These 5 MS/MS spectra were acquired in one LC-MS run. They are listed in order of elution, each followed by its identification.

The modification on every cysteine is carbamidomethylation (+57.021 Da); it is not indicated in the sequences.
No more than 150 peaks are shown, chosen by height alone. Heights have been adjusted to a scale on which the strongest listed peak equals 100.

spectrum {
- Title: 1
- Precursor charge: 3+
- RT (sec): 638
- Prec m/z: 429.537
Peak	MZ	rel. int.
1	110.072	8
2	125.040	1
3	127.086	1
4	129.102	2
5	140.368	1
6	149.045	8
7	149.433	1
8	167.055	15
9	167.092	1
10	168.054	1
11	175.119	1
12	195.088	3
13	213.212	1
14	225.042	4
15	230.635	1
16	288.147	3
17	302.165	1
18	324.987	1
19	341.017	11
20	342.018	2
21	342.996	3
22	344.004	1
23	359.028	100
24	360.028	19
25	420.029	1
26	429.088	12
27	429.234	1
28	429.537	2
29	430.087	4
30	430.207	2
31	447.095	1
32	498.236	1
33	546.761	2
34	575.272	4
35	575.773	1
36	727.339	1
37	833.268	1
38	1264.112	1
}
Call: HGPPAHDDRER, 0.90
Bond coverage: 6 of 10
Protein match: Voltage-dependent P/Q-type calcium channel subunit alpha-1A (Cacna1a, P97445)
Location: 972-982
Organism: Mus musculus
Residues whose order the peaks leave open: P4-D7, R9-E10
Matched peaks: 110.072 (H immonium), 167.092 (a2), 175.119 (y1), 195.088 (b2), 230.635 (y3++), 288.147 (y4++), 429.537 (precursor+++), 498.236 (y8++), 546.761 (y9++), 575.272 (y10++), 575.773 (y10++ isotope)

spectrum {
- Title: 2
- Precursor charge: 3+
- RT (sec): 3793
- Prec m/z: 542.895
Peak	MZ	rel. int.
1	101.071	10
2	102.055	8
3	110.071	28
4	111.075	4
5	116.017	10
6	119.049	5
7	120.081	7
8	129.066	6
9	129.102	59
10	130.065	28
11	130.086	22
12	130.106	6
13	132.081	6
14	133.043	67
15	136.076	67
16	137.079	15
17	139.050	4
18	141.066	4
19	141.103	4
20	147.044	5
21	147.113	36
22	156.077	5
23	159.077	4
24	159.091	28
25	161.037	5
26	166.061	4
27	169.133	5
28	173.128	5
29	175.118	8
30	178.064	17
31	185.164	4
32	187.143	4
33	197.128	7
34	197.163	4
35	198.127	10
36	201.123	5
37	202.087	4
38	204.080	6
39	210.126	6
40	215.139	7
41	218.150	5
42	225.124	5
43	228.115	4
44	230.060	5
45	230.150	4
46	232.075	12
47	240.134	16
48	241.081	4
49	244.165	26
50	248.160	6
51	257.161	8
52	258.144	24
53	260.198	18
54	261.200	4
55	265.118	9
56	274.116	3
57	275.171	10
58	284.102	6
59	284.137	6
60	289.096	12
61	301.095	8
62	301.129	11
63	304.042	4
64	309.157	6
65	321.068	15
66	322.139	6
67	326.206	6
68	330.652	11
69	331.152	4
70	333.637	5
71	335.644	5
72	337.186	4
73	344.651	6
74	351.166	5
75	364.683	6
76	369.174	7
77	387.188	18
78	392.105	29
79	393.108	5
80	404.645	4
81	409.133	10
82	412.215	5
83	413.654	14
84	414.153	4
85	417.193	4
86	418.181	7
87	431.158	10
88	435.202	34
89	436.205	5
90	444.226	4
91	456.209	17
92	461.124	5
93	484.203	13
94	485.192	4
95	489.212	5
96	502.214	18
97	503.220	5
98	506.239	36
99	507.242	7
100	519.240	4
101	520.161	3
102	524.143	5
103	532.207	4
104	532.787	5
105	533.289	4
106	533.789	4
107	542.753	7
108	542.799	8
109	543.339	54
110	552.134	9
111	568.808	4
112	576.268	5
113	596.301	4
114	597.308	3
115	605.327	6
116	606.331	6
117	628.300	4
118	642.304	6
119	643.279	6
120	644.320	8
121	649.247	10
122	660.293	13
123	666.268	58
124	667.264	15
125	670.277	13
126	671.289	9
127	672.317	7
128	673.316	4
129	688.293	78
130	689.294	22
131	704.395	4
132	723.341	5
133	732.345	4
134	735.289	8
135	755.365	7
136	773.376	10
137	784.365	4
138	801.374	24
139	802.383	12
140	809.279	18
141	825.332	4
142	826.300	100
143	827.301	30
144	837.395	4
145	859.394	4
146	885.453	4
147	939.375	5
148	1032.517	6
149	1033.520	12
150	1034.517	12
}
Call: KEEDWICCACQK, 0.99
Bond coverage: 10 of 11
Protein match: Myelin-associated oligodendrocyte basic protein (Mobp, Q9D2P8)
Location: 56-67
Organism: Mus musculus
Residues whose order the peaks leave open: K1-E2
Matched peaks: 101.071 (Q immonium), 102.055 (E immonium), 129.102 (y1-H2O), 130.086 (y1-NH3), 130.106 (y1-H2O isotope), 133.043 (C(cam) immonium), 147.113 (y1), 159.091 (W immonium), 204.080 (internal CA-CO), 230.150 (a2), 232.075 (internal CA), 240.134 (b2-H2O), 257.161 (y2-H2O), 258.144 (b2), 275.171 (y2), 289.096 (internal CQ), 321.068 (internal CC), 333.637 (y5++), 335.644 (b5-H2O++), 344.651 (b5++), 369.174 (b3-H2O), 387.188 (b3), 392.105 (internal CCA), 393.108 (internal CCA isotope), 413.654 (y6++), 414.153 (y6++ isotope), 417.193 (y3-H2O), 431.158 (internal EDW), 435.202 (y3), 436.205 (y3 isotope), 484.203 (b4-H2O), 485.192 (b4-NH3), 489.212 (y4-NH3), 502.214 (b4), 503.220 (b4 isotope), 506.239 (y4), 507.242 (y4 isotope), 520.161 (internal CACQ), 552.134 (internal CCAC), 649.247 (y5-NH3), 660.293 (a5), 666.268 (y5), 670.277 (b5-H2O), 688.293 (b5), 689.294 (b5 isotope), 801.374 (b6), 802.383 (b6 isotope), 809.279 (y6-NH3), 826.300 (y6), 827.301 (y6 isotope), 939.375 (y7)

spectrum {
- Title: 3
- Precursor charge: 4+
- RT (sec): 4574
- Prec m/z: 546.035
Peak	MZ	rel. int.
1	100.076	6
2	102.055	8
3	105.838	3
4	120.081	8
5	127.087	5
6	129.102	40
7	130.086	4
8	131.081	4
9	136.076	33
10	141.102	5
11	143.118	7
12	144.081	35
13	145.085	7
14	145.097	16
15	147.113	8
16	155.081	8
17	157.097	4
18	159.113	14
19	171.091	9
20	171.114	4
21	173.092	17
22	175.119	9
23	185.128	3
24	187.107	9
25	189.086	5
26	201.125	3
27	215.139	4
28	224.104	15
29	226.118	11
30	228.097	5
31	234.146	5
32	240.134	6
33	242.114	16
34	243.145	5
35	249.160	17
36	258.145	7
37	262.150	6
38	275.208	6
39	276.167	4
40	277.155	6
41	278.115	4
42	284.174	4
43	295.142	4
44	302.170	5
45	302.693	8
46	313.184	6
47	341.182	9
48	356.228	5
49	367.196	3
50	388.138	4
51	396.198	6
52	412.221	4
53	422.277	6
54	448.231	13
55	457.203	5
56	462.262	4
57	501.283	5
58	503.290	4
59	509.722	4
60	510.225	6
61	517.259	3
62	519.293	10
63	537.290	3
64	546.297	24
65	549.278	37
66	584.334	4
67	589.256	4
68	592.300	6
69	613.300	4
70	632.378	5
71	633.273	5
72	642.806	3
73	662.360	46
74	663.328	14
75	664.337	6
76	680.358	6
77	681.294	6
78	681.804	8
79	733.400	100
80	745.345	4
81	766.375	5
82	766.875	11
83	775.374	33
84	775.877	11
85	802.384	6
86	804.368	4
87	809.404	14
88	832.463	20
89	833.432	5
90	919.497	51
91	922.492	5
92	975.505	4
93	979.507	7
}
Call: IYNKIPGTSNNGLEEEFKK, 0.99
Bond coverage: 11 of 18
Protein match: Receptor-type tyrosine-protein phosphatase alpha (Ptpra, P18052)
Location: 548-566
Organism: Mus musculus
Residues whose order the peaks leave open: I1-Y2, N3-K4, P6-N11
Matched peaks: 102.055 (E immonium), 120.081 (F immonium), 129.102 (y1-H2O), 130.086 (y1-NH3), 136.076 (Y immonium), 147.113 (y1), 249.160 (a2), 275.208 (y2), 276.167 (y4++), 277.155 (b2), 356.228 (internal NKI), 388.138 (internal EEE), 396.198 (y6-H2O++), 422.277 (y3), 457.203 (internal PGTSN), 501.283 (b4-H2O), 517.259 (y14+++), 519.293 (b4), 632.378 (b5), 662.360 (y5-H2O), 663.328 (y5-NH3), 664.337 (y5-NH3 isotope), 680.358 (y5), 766.375 (y14-H2O++), 766.875 (y14-NH3++), 775.374 (y14++), 775.877 (y14++ isotope), 809.404 (y6), 922.492 (y7), 979.507 (y8)

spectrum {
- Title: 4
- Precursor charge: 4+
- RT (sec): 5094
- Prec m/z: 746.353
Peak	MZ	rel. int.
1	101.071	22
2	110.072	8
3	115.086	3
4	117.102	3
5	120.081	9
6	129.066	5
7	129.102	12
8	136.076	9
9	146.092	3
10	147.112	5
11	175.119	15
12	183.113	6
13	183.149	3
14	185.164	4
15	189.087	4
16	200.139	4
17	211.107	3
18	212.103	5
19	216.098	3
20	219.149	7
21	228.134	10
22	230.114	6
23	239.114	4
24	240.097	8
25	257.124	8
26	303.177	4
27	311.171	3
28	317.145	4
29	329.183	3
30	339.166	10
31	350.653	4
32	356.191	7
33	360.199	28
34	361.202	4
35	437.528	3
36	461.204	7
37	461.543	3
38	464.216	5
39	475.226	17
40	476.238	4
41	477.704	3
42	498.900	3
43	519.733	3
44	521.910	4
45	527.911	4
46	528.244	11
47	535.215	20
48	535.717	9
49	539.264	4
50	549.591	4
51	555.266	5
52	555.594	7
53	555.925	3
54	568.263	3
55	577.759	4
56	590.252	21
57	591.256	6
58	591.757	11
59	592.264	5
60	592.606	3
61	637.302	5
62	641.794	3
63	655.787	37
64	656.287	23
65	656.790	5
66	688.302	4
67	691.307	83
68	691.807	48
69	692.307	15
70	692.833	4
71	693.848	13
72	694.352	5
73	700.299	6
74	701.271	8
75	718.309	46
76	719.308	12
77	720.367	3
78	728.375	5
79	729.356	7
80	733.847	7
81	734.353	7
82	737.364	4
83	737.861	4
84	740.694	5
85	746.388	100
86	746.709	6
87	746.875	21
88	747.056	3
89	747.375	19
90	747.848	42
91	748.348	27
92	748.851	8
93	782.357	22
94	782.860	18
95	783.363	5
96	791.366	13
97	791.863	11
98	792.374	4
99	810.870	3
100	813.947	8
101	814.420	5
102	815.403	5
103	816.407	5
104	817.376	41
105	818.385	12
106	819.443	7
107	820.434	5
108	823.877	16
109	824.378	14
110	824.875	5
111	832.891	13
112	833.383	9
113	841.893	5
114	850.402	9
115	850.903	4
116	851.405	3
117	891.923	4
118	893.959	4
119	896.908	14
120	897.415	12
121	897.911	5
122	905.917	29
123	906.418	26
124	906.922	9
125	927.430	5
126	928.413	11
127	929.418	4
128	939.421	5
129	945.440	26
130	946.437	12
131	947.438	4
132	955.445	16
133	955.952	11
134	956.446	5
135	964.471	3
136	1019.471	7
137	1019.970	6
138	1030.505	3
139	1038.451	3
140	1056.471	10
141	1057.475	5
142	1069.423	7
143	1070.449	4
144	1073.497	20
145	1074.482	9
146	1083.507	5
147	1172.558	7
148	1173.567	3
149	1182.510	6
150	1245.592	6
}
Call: RHCAYEHDIQALSTQVQQVQDDGQR, 0.99
Bond coverage: 19 of 24
Protein match: Spectrin beta chain (Sptbn2, Q68FG2)
Location: 1841-1865
Organism: Mus musculus
Residues whose order the peaks leave open: R1-Y5, E6-H7
Matched peaks: 101.071 (Q immonium), 110.072 (H immonium), 136.076 (Y immonium), 175.119 (y1), 189.087 (internal ST), 200.139 (internal QV-CO), 212.103 (internal TQ-H2O), 228.134 (internal QV), 230.114 (internal TQ), 257.124 (internal QQ), 303.177 (y2), 311.171 (internal TQV-H2O), 317.145 (internal STQ), 329.183 (internal TQV), 350.653 (y6-H2O++), 356.191 (internal QVQ), 360.199 (y3), 361.202 (y3 isotope), 437.528 (b10+++), 461.204 (b11+++), 461.543 (b11+++ isotope), 464.216 (y8-H2O++), 475.226 (y4), 477.704 (b7++), 498.900 (b12+++), 527.911 (b13+++), 528.244 (y9-H2O++), 535.215 (b8++), 535.717 (b8++ isotope), 590.252 (y5), 591.256 (y5 isotope), 591.757 (b9++), 592.264 (b9++ isotope), 637.302 (b16+++), 655.787 (b10++), 656.287 (b10++ isotope), 656.790 (b10++ 2nd isotope), 688.302 (b5), 691.307 (b11++), 691.807 (b11++ isotope), 692.307 (b11++ 2nd isotope), 692.833 (y12-NH3++), 700.299 (y6-H2O), 718.309 (y6), 719.308 (y6 isotope), 782.357 (b13-H2O++), 782.860 (b13-H2O++ isotope), 783.363 (b13-H2O++ 2nd isotope), 791.366 (b13++), 791.863 (b13++ isotope), 817.376 (y7), 818.385 (y7 isotope), 832.891 (b14-H2O++), 833.383 (b14-NH3++), 841.893 (b14++), 896.908 (b15-H2O++), 897.415 (b15-H2O++ isotope), 897.911 (b15-H2O++ 2nd isotope), 905.917 (b15++), 906.418 (b15++ isotope), 906.922 (b15++ 2nd isotope), 927.430 (y8-H2O), 928.413 (y8-NH3), 929.418 (y8-NH3 isotope), 945.440 (y8), 946.437 (y8 isotope), 947.438 (y8 2nd isotope), 955.445 (b16++), 955.952 (b16++ isotope), 956.446 (b16++ 2nd isotope), 1019.471 (b17++), 1019.970 (b17++ isotope), 1056.471 (y9-NH3), 1057.475 (y9-NH3 isotope), 1069.423 (b8), 1073.497 (y9), 1083.507 (b18++), 1172.558 (y10), 1173.567 (y10 isotope), 1182.510 (b9), 1245.592 (b21-H2O++)

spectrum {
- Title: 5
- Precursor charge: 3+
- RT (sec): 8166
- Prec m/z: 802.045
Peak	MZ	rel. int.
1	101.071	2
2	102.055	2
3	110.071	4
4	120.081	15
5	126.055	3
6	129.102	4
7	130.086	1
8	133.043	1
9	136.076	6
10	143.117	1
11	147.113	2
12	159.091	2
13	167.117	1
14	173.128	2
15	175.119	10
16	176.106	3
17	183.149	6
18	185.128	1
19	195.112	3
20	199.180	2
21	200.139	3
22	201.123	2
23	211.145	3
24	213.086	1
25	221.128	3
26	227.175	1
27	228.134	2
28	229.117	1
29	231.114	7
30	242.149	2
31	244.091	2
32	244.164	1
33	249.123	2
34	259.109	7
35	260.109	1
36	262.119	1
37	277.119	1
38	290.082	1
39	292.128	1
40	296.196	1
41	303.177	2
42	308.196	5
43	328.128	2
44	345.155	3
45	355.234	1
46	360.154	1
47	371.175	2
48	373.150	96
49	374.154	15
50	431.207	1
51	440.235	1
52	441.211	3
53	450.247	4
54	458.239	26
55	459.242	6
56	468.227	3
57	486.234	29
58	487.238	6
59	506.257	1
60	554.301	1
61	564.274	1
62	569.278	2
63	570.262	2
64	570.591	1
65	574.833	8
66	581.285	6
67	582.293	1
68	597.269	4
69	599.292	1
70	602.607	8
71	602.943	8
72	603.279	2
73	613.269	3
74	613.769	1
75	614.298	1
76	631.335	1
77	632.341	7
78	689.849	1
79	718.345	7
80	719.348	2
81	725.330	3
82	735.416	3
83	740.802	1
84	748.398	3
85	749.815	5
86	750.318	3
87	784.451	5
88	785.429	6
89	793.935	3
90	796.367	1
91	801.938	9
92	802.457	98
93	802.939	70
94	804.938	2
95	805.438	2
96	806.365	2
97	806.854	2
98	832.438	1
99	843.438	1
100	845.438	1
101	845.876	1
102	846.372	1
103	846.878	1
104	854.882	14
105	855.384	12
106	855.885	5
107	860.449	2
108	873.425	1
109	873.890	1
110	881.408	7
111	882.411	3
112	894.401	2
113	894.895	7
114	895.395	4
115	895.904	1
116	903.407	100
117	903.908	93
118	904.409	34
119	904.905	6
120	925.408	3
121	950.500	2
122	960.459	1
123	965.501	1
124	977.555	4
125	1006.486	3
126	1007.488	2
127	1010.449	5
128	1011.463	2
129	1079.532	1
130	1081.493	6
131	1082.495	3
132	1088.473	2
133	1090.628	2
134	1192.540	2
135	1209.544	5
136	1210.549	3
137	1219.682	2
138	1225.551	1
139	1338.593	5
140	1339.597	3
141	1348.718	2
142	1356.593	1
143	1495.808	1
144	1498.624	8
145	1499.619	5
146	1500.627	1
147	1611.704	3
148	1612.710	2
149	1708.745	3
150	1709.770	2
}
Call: [-17.0265]-QFNLIPPICEQAEYHMFQR, 0.99
Bond coverage: 17 of 18
Protein match: Voltage-gated potassium channel subunit beta-2 (Kcnab2, P62482)
Location: 204-222
Organism: Mus musculus
Residues whose order the peaks leave open: Q1-F2
Matched peaks: 101.071 (Q immonium), 102.055 (E immonium), 110.071 (H immonium), 120.081 (F immonium), 133.043 (C(cam) immonium), 136.076 (Y immonium), 167.117 (internal PP-CO), 175.119 (y1), 183.149 (internal IP-CO), 195.112 (internal PP), 199.180 (internal LI-CO), 200.139 (internal NL-CO), 211.145 (internal IP), 227.175 (internal LI), 228.134 (internal NL), 231.114 (a2), 259.109 (b2), 260.109 (b2 isotope), 262.119 (internal FN), 290.082 (internal CE), 303.177 (y2), 308.196 (internal IPP), 345.155 (a3), 371.175 (internal PIC), 373.150 (b3), 374.154 (b3 isotope), 441.211 (y6++), 450.247 (y3), 458.239 (a4), 459.242 (a4 isotope), 468.227 (b4-H2O), 486.234 (b4), 487.238 (b4 isotope), 581.285 (y4), 582.293 (y4 isotope), 597.269 (internal PPICE), 718.345 (y5), 719.348 (y5 isotope), 725.330 (internal PPICEQ), 740.802 (y11-H2O++), 749.815 (y11++), 750.318 (y11++ isotope), 796.367 (precursor-NH3+++), 806.365 (y12++), 845.876 (y13-H2O++), 846.372 (y13-H2O++ isotope), 846.878 (y13-H2O++ 2nd isotope), 854.882 (y13++), 855.384 (y13++ isotope), 855.885 (y13++ 2nd isotope), 881.408 (y6), 882.411 (y6 isotope), 894.401 (y14-H2O++), 894.895 (y14-NH3++), 895.395 (y14-NH3++ isotope), 903.407 (y14++), 903.908 (y14++ isotope), 904.409 (y14++ 2nd isotope), 904.905 (y14++ 3rd isotope), 1010.449 (y7), 1081.493 (y8), 1082.495 (y8 isotope), 1209.544 (y9), 1210.549 (y9 isotope), 1338.593 (y10), 1339.597 (y10 isotope), 1498.624 (y11), 1499.619 (y11 isotope), 1500.627 (y11 2nd isotope), 1611.704 (y12), 1612.710 (y12 isotope), 1708.745 (y13)

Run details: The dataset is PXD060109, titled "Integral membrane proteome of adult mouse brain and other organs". Species sampled: Mus musculus. The protease used was trypsin.